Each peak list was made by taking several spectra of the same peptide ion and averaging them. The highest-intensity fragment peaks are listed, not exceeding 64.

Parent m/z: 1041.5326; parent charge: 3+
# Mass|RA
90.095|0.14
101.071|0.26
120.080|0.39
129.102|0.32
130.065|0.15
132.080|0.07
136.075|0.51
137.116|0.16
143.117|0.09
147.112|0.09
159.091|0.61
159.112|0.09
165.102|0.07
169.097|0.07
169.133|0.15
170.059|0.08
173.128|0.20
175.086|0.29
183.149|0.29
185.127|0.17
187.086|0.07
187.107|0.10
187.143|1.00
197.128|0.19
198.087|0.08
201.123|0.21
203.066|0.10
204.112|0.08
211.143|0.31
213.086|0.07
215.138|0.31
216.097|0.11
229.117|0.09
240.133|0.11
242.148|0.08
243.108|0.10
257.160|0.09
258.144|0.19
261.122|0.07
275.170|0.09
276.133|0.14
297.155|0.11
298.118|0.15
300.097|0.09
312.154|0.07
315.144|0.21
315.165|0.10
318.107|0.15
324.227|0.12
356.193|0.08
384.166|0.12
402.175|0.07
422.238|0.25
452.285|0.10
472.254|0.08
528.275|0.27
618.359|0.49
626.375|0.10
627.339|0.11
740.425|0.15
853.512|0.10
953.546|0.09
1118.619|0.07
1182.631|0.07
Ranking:
1. TLSDWDGV(ox)WQSVYPLLQSGKLDPVFQK: 60%
2. another sequence or form: 40%
Assigned peaks: 147.112 y1; 275.170 y2; 422.238 y3; 618.359 y5; 1118.619 y10; 215.138 b2; 129.102 y1-H2O; 257.160 y2-H2O; 258.144 y2-NH3; 197.128 b2-H2O; 187.143 a2; 297.155 internal QSV-H2O; 312.154 internal DPV; 315.165 internal QSV; 324.227 internal PLL; 384.166 internal WQS-H2O; 402.175 internal WQS; 452.285 internal PLLQ; 472.254 internal PVFQ; 101.071 immonium Q; 120.080 immonium F; 136.075 immonium Y; 159.091 immonium W

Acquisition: The sample was obtained from Escherichia coli. Ion dissociation was performed by HCD.